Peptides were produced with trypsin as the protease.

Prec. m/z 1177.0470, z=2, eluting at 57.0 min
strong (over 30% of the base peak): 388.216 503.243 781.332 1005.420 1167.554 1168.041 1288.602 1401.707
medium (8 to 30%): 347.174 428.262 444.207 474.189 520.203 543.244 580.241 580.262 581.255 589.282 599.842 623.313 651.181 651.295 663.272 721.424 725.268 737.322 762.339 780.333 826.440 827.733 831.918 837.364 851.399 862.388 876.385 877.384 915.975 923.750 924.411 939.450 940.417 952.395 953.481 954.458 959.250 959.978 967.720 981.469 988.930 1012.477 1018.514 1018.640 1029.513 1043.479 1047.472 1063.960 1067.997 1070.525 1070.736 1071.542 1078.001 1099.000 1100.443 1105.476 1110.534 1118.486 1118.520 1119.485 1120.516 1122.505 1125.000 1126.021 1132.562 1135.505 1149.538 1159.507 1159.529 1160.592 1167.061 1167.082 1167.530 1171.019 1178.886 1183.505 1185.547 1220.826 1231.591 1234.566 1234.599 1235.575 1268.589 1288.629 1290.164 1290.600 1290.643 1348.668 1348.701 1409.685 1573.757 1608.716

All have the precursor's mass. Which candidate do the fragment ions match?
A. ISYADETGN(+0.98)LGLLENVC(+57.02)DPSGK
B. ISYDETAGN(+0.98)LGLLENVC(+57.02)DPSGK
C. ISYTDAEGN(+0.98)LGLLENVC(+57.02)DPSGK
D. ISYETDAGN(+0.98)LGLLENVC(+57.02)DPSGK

Selected: C, ISYTDAEGN(+0.98)LGLLENVC(+57.02)DPSGK. The b and y ion matches total 18 for A, 18 for B, 20 for C and 18 for D.

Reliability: very strong, 98%
Assignments: 388.22: y(4); 503.24: y(5); 580.26: b(5); 651.30: b(6); 663.27: y(6); 762.34: y(7); 780.33: b(7); 837.36: b(8); 876.39: y(8); 877.38: y(8) isotope; 952.40: b(9); 1005.42: y(9); 1047.47: b(10)-H2O; 1068.00: y(20)-H2O++; 1105.48: b(11)-NH3; 1118.52: y(10); 1120.52: y(21)++; 1122.51: b(11); 1168.04: p-H2O++; 1231.59: y(11); 1235.58: b(12); 1288.63: y(12); 1348.67: b(13); 1401.71: y(13); 1573.76: y(15)